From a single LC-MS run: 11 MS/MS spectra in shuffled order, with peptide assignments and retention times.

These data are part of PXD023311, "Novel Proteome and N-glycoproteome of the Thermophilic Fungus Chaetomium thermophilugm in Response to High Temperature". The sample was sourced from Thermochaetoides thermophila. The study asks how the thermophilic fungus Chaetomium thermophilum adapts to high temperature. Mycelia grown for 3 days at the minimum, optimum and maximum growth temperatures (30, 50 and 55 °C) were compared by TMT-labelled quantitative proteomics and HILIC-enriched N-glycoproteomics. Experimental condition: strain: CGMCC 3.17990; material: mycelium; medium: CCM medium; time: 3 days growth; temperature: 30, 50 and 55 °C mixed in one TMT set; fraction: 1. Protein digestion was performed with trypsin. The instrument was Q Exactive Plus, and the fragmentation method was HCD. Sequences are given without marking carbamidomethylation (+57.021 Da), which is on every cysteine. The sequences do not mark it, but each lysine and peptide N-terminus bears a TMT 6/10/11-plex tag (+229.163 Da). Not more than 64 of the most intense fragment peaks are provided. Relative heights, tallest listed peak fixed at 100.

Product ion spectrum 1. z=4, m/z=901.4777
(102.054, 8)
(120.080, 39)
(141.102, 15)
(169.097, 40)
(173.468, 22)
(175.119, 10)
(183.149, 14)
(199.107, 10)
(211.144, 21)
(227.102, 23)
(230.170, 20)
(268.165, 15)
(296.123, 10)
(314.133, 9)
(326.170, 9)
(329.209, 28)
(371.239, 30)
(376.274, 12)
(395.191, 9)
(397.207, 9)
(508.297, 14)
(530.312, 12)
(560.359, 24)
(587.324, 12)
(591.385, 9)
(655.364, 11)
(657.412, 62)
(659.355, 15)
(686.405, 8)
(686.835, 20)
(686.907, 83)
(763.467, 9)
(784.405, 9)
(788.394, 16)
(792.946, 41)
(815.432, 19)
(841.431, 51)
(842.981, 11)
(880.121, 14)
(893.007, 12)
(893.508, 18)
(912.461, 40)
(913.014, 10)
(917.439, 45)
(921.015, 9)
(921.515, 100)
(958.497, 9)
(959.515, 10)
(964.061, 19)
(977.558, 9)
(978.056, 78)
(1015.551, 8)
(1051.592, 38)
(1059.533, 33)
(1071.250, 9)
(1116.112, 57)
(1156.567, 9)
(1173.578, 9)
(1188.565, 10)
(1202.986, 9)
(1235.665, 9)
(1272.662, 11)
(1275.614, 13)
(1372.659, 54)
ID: EIDLDSIKPDVTGIFEPSEFAGEFHPVR
Reliability: 99%
Annotation:
mz,ion
921.52,b13(2+)
686.91,b8(2+)
978.06,b14(2+)
1116.11,b16(2+)
1372.66,y12
841.43,y7
792.95,b10(2+)
912.46,y8
120.08,imm F
1051.59,b15(2+)
1059.53,y9
371.24,y3
227.10,internal EP
686.84,y12(2+)
230.17,whole tag
815.43,b5
893.51,b12(2+) isotope
508.30,y4
1275.61,y11
893.01,b12(2+)
587.32,b3
655.36,y5
175.12,y1
199.11,internal EP-28
296.12,internal EPS-18
314.13,internal EPS
784.41,y6
1015.55,b7
102.05,imm E
tR = 32.9 min

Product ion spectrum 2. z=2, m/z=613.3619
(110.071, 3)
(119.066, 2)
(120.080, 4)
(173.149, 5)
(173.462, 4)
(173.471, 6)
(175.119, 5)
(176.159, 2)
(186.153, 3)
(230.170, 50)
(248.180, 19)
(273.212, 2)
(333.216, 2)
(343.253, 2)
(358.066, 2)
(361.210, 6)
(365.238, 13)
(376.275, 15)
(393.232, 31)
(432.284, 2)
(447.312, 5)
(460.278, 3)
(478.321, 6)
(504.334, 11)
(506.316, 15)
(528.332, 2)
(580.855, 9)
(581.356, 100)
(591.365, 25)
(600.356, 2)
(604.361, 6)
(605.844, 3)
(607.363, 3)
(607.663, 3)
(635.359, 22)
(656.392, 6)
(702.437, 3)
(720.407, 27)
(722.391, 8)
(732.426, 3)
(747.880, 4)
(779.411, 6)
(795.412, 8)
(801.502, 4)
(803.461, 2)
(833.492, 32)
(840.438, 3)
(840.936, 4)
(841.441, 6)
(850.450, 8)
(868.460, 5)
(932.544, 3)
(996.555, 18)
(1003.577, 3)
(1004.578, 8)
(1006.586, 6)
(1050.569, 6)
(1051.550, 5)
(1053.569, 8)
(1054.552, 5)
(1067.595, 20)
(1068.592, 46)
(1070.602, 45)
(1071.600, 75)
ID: YIESGAK
Reliability: 99%
Annotation:
mz,ion
230.17,whole tag
833.49,y6
393.23,b1
720.41,y5
591.37,y4
635.36,b3
376.28,y1
506.32,b2
365.24,a1
504.33,y3
722.39,b4
850.45,b6
779.41,b5
478.32,a2
604.36,precursor-18(2+)
447.31,y2
607.36,a3
tR = 14.2 min

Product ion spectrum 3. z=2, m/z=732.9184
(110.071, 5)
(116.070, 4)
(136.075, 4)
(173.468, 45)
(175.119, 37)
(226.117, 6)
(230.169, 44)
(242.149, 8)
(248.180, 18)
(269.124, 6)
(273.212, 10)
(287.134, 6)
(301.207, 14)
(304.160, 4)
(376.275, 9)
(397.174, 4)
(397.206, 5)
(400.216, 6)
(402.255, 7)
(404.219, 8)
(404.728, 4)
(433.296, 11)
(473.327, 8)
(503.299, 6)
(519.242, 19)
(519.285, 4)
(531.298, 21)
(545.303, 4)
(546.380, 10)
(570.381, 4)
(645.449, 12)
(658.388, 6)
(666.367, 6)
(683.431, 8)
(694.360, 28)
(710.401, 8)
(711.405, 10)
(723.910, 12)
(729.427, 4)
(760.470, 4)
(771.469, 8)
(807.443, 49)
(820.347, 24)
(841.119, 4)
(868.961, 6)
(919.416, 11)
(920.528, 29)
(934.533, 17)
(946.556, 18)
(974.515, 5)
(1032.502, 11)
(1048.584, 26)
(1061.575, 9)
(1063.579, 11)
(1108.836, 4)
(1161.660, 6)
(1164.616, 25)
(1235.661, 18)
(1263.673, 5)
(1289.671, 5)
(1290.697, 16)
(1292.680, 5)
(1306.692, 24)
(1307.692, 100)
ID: ATEYILQLER
Reliability: 99%
Annotation:
mz,ion
807.44,b5
230.17,whole tag
175.12,y1
920.53,b6
694.36,b4
1048.58,b7
1164.62,y9
531.30,b3
934.53,y7
301.21,b1
723.91,precursor-18(2+)
1063.58,y8
273.21,a1
771.47,y6
242.15,internal LQ
402.26,b2
1161.66,b8
503.30,a3
400.22,y3-17
287.13,y2-17
666.37,a4
658.39,y5
545.30,y4
136.08,imm Y
304.16,y2
tR = 26.8 min

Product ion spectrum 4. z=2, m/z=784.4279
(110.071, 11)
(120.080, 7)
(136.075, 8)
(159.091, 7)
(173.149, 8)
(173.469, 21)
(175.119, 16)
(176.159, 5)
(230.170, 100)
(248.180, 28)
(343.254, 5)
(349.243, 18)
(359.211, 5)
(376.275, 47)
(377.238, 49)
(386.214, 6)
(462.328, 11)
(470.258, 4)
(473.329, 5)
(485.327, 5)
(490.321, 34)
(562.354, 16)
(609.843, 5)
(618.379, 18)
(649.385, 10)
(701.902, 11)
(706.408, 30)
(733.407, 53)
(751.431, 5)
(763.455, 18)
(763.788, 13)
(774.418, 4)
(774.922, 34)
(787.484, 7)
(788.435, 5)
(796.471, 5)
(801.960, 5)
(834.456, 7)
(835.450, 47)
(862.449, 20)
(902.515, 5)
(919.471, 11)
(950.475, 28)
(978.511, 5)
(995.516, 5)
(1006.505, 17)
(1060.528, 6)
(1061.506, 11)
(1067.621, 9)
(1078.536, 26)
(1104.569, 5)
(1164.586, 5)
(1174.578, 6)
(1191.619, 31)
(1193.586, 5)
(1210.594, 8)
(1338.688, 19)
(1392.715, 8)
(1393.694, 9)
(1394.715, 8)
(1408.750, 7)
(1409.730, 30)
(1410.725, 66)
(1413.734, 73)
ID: FIQDEGSWK
Reliability: 99%
Annotation:
mz,ion
230.17,whole tag
733.41,b4
377.24,b1
376.28,y1
835.45,y5
490.32,b2
1191.62,y8
706.41,y4
950.48,y6
1078.54,y7
862.45,b5
618.38,b3
349.24,a1
1006.51,b7
562.35,y2
1061.51,y7-17
462.33,a2
919.47,b6
649.39,y3
120.08,imm F
834.46,a5
159.09,imm W
1174.58,b8-18
1060.53,y7-18
978.51,a7
tR = 25.0 min

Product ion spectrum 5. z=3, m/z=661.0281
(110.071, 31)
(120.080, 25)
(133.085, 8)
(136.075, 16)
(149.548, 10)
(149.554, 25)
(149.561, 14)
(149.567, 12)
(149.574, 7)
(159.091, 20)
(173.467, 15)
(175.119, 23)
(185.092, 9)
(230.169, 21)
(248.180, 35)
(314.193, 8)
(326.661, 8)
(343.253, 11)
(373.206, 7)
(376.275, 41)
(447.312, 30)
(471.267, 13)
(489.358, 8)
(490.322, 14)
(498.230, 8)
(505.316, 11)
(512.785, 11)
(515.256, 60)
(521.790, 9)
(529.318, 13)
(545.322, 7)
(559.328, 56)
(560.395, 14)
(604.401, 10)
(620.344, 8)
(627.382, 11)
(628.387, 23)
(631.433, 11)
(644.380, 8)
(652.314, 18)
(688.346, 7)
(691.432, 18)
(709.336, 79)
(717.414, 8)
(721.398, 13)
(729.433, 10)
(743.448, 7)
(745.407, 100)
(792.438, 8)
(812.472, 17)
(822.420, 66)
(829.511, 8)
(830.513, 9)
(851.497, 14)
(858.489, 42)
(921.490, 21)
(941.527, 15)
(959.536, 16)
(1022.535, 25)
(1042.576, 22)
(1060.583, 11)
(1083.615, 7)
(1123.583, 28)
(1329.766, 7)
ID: TIDWITTVLGHPQDR
Reliability: 99%
Annotation:
mz,ion
745.41,b4
709.34,y6
822.42,y7
515.26,y4
559.33,b3
858.49,b5
110.07,imm H
1123.58,y10
1022.54,y9
175.12,y1
1042.58,b7-18
230.17,whole tag
921.49,y8
159.09,imm W
652.31,y5
959.54,b6
941.53,b6-18
1060.58,b7
326.66,y5(2+)
498.23,y4-17
717.41,a4
1329.77,b10
tR = 32.5 min

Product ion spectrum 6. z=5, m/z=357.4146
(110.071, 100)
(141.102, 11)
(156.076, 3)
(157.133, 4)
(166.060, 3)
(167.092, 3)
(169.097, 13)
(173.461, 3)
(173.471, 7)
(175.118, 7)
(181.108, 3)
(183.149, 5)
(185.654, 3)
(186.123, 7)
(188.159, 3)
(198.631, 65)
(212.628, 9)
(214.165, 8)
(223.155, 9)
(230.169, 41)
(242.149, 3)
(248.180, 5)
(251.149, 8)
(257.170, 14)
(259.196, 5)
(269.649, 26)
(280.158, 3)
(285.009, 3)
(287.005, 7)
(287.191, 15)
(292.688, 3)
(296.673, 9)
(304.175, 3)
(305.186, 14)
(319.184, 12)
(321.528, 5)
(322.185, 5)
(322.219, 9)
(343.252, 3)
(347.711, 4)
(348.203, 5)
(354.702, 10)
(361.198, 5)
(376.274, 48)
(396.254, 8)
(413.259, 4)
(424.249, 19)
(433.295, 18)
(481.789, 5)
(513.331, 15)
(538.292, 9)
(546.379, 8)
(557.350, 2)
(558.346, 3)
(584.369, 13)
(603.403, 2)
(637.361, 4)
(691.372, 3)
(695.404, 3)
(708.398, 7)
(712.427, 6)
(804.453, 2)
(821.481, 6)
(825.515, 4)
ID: GHNVAIHIQAHK
Reliability: 99%
Annotation:
mz,ion
110.07,imm H
376.27,y1
230.17,whole tag
269.65,b3(2+)
424.25,b2
513.33,y2
287.19,b1
257.17,y2(2+)
584.37,y3
319.18,b4(2+)
354.70,b5(2+)
212.63,b2(2+)
538.29,b3
223.16,internal IH-28
396.25,a2
251.15,internal IH
708.40,b5
712.43,y4
821.48,b6
348.20,y4-17(2+)
259.20,a1
481.79,y6(2+)
322.19,internal AIH
321.53,y6(3+)
413.26,y5(2+)
825.52,y5
637.36,b4
292.69,y3(2+)
695.40,y4-17
691.37,b5-17
242.15,internal IQ
804.45,b6-17
tR = 9.7 min

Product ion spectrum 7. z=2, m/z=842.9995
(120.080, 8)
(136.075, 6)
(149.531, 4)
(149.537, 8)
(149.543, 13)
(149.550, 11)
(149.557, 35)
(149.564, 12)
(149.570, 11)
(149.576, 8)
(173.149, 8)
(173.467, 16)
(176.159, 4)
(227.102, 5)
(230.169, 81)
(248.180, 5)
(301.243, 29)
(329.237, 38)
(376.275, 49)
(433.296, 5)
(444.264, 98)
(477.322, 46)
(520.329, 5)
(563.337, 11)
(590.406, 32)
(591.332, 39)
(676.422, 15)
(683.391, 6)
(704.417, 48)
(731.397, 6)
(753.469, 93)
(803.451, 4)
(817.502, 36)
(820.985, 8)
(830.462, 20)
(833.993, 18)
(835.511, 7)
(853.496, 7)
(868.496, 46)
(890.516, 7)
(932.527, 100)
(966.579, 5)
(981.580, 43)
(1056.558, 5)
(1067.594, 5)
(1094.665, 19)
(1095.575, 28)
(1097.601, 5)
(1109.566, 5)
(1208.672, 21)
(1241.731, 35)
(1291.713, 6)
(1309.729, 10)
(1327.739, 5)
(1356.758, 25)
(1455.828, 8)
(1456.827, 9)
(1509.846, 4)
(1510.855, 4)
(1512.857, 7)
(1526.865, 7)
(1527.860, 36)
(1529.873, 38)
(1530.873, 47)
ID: VDFLLDYLTK
Reliability: 99%
Annotation:
mz,ion
932.53,b6
444.26,b2
753.47,y4
230.17,whole tag
376.28,y1
704.42,b4
868.50,y5
477.32,y2
981.58,y6
591.33,b3
329.24,b1
817.50,b5
1241.73,y8
590.41,y3
301.24,a1
1356.76,y9
1208.67,b8
1094.67,y7
833.99,precursor-18(2+)
676.42,a4
563.34,a3
1309.73,b9
120.08,imm F
136.08,imm Y
1291.71,b9-18
tR = 36.4 min

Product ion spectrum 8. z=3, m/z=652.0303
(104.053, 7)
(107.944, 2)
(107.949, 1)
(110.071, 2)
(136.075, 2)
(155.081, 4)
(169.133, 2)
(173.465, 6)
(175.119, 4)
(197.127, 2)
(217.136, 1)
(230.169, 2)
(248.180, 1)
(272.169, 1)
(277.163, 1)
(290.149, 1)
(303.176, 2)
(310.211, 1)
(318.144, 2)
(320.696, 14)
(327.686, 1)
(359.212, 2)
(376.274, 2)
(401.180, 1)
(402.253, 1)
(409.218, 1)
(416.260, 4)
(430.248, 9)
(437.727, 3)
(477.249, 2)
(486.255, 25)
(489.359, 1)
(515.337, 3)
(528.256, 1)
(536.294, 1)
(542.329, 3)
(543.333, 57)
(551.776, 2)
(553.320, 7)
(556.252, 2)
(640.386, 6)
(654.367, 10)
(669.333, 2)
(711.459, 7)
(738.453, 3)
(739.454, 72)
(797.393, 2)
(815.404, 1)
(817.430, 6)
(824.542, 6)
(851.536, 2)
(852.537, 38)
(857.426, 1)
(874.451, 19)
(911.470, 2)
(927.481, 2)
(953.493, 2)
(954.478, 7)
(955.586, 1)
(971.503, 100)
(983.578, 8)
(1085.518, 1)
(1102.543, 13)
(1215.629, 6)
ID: EALPVLMPGYTHLQR
Reliability: 99%
Annotation:
mz,ion
971.50,y8
739.45,b5
543.33,b3
852.54,b6
486.26,y8(2+)
874.45,y7
1102.54,y9
654.37,y5
430.25,b2
983.58,b7
711.46,a5
553.32,y4
104.05,imm M
954.48,y8-17
817.43,y6
1215.63,y10
824.54,a6
640.39,b4
416.26,y3
155.08,internal PG
175.12,y1
515.34,a3
437.73,y7(2+)
669.33,internal PGYTHL
318.14,internal PGY
230.17,whole tag
303.18,y2
359.21,b1
169.13,internal PV-28
477.25,y8-18(2+)
110.07,imm H
556.25,internal PGYTH
136.08,imm Y
551.78,y9(2+)
953.49,y8-18
197.13,internal PV
536.29,y4-17
409.22,y6(2+)
310.21,internal LPV
402.25,a2
857.43,y7-17
955.59,a7
277.16,y4(2+)
1085.52,y9-17
327.69,y5(2+)
tR = 25.1 min

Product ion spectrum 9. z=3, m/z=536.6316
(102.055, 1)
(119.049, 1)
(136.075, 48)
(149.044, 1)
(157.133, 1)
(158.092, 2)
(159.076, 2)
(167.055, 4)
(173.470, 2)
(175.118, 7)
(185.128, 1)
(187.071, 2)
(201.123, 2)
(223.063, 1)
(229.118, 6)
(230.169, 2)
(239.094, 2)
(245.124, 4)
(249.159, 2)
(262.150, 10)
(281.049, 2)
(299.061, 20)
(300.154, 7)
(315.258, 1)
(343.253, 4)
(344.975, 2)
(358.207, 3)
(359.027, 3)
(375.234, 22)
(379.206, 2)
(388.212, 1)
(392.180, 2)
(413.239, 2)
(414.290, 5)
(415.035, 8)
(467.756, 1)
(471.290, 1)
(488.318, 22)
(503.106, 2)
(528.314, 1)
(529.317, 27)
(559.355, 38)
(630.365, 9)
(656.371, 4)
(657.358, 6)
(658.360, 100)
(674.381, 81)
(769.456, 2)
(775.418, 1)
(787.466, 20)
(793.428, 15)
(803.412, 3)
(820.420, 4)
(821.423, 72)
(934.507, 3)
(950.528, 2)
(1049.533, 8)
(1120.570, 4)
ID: LADEYLDALLSR
Reliability: 99%
Annotation:
mz,ion
658.36,b4
674.38,y6
821.42,b5
136.08,imm Y
559.36,y5
529.32,b3
375.23,y3
488.32,y4
787.47,y7
793.43,a5
262.15,y2
630.37,a4
1049.53,b7
175.12,y1
300.15,internal LDA
229.12,internal LD
657.36,y6-17
414.29,b2
245.12,y2-17
656.37,y6-18
1120.57,b8
343.25,b1
803.41,b5-18
358.21,y3-17
934.51,b6
392.18,internal YLD
201.12,internal LS
187.07,internal AD
950.53,y8
159.08,internal AD-28
230.17,whole tag
769.46,y7-18
413.24,internal LDAL
158.09,y1-17
102.06,imm E
157.13,internal AL-28
315.26,a1
185.13,internal AL
471.29,y4-17
tR = 34.3 min

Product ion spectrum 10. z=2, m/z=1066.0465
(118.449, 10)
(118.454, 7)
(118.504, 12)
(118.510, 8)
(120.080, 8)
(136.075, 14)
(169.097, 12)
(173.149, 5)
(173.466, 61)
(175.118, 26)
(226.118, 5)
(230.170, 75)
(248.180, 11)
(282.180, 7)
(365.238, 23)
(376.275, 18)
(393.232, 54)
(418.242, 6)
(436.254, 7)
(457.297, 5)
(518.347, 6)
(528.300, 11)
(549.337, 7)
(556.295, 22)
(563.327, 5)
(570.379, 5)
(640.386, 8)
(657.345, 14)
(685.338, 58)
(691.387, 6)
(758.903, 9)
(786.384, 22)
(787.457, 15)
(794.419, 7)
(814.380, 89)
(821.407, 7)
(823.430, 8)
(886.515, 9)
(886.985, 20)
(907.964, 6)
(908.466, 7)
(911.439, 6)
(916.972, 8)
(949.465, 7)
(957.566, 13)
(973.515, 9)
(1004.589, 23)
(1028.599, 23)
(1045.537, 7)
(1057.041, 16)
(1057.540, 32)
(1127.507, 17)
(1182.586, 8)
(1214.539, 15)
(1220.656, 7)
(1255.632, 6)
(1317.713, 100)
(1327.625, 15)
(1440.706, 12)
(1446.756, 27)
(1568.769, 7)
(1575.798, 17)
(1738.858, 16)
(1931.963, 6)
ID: YYEEPSESLLQQFIR
Reliability: 99%
Annotation:
mz,ion
1317.71,y11
814.38,b4
230.17,whole tag
685.34,b3
393.23,b1
1057.54,precursor-17(2+)
1446.76,y12
175.12,y1
1004.59,y8
365.24,a1
556.30,b2
786.38,a4
1127.51,b7
1575.80,y13
1057.04,precursor-18(2+)
1738.86,y14
1327.63,b9
1214.54,b8
136.08,imm Y
657.35,a3
1440.71,b10
528.30,a2
120.08,imm F
1220.66,y10
1568.77,b11
691.39,y5
911.44,b5
418.24,y3-17
563.33,y4
tR = 33.6 min

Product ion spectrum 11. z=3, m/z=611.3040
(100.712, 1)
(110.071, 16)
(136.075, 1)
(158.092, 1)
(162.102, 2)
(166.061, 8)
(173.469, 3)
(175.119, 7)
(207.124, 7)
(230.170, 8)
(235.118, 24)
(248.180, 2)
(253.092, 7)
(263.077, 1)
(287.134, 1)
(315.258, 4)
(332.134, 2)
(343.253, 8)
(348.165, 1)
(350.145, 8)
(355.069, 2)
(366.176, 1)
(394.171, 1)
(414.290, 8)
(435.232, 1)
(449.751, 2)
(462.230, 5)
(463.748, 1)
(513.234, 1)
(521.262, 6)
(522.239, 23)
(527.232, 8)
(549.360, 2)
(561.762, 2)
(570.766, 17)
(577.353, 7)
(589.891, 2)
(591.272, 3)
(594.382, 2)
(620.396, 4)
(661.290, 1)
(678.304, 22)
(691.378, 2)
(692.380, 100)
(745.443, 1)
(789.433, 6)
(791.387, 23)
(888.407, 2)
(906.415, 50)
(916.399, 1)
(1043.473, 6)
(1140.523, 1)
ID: IAYDPHDISESAER
Reliability: 99%
Annotation:
mz,ion
692.38,b4
906.42,y8
235.12,internal PH
522.24,y9(2+)
791.39,y7
678.30,y6
570.77,y10(2+)
110.07,imm H
350.15,internal DPH
414.29,b2
230.17,whole tag
343.25,b1
175.12,y1
577.35,b3
253.09,internal HD
207.12,internal PH-28
1043.47,y9
521.26,b7(2+)
789.43,b5
462.23,y4
315.26,a1
591.27,y5
561.76,y10-18(2+)
888.41,y8-18
549.36,a3
463.75,b6(2+)
513.23,y9-18(2+)
1140.52,y10
136.08,imm Y
158.09,y1-17
287.13,y2-17
366.18,internal HDI
tR = 16.5 min